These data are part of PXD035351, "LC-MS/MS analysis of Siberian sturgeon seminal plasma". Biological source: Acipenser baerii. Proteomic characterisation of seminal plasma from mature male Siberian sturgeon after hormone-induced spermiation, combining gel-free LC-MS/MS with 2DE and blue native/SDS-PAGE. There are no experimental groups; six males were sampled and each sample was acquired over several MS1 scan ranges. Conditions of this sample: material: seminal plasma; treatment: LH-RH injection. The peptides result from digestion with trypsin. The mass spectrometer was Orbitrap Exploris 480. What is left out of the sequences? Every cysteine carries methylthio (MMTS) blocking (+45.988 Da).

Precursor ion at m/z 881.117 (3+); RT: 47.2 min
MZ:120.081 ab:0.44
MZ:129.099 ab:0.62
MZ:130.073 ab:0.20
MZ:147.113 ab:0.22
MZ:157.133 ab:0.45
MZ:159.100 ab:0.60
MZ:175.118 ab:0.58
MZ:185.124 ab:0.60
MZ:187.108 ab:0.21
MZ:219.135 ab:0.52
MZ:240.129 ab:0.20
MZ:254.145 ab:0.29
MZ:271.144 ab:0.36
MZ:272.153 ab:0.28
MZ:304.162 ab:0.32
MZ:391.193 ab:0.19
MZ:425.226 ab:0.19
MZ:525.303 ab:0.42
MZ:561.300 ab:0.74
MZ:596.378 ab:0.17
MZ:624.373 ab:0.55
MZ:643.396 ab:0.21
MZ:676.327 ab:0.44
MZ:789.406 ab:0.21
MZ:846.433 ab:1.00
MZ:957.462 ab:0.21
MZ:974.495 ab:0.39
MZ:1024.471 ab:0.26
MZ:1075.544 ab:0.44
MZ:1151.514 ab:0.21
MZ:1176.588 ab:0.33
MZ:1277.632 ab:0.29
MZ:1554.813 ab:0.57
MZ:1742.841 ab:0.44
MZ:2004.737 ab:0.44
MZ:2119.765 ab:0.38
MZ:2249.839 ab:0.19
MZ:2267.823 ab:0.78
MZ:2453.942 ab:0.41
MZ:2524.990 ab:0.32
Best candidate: (+26.02)-VDKGVVPLAGTDGETTTQGLDGLSER - more likely than not
Ion assignments: 175.118 [y1], 304.162 [y2], 391.193 [y3], 561.300 [y5], 676.327 [y6], 789.406 [y7], 846.433 [y8], 974.495 [y9], 1075.544 [y10], 1176.588 [y11], 1277.632 [y12], 525.303 [b5], 624.373 [b6], 957.462 [y9-NH3], 596.378 [a6]